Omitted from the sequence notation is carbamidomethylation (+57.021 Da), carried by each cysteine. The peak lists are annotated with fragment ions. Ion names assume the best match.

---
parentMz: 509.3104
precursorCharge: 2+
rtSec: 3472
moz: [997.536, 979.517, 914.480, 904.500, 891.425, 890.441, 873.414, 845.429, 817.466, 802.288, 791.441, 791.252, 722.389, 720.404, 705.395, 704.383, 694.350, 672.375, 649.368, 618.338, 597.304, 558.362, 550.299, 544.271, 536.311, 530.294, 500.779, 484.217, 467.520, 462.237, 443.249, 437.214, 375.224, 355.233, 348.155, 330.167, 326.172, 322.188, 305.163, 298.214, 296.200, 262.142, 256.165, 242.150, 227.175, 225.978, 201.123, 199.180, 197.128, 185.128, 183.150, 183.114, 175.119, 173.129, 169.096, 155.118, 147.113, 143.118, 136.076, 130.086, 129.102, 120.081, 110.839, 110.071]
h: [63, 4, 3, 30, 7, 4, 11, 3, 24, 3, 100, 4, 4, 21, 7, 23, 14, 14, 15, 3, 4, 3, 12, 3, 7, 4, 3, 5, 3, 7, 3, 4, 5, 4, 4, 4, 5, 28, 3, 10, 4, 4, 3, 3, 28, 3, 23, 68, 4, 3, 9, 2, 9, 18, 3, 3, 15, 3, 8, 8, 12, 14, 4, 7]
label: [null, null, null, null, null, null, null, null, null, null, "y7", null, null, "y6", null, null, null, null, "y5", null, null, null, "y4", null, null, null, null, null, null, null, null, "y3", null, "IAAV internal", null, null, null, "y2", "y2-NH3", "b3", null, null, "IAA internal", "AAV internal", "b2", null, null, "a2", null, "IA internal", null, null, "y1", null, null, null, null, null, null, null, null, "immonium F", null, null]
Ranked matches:
#1 LIAAVLDFR: 0.99
Mods: none | Chemical formula: C48H80N12O12 | Calculated monoisotopic mass: 1016.6019 Da | Precursor error: +4.3 ppm | Explained intensity: 44% | Backbone bonds with an ion: 7 of 8 | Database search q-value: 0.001 | Precursor neutral mass: 1016.606 Da | Order not fixed by the main ion series: none
Probably mixed in: LSLSELLDK, charge 2, m/z 509.29; its peaks: y1 147.11, b2 201.12, y2 262.14, y3 375.22, y6 704.38, y7 817.47, y8 904.50

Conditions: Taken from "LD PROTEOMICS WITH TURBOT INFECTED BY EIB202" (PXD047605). Source species: Scophthalmus maximus. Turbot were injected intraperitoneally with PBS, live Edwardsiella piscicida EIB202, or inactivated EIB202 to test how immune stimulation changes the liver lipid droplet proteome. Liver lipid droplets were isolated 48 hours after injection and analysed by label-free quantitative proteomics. Cleavage enzyme: trypsin. These are HCD spectra acquired on Q Exactive HF.